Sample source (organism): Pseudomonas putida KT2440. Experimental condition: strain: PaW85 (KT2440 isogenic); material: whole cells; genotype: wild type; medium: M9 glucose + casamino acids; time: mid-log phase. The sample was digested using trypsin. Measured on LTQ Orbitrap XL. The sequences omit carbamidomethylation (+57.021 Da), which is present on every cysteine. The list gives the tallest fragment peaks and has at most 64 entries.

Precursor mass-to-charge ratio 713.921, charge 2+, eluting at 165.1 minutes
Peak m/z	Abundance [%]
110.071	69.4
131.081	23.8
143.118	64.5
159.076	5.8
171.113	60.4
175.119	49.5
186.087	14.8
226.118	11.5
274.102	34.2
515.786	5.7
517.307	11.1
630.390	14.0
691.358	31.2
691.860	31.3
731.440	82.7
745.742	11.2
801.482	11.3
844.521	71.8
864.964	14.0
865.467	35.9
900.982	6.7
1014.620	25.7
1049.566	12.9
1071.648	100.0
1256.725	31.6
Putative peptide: AVGQGGLLTLQTLR (confident, 99%)
Elemental formula: C62H111N19O19
Calculated monoisotopic mass: 1425.8304 Da
Explained intensity: 63%
Bond coverage: 8 of 13
From protein: AsmA domain-containing protein (PP_0287, Q88R47)
Measured neutral mass: 1425.827 Da
Order not fixed by the main ion series: A1-V2, G3-Q4, G6-L7, Q11-L13
Peak assignments: 143.118 [a2], 171.113 [b2], 175.119 [y1], 186.087 [GQ internal], 517.307 [y4], 630.390 [y5], 731.440 [y6], 844.521 [y7], 1014.620 [y9], 1071.648 [y10], 1256.725 [y12]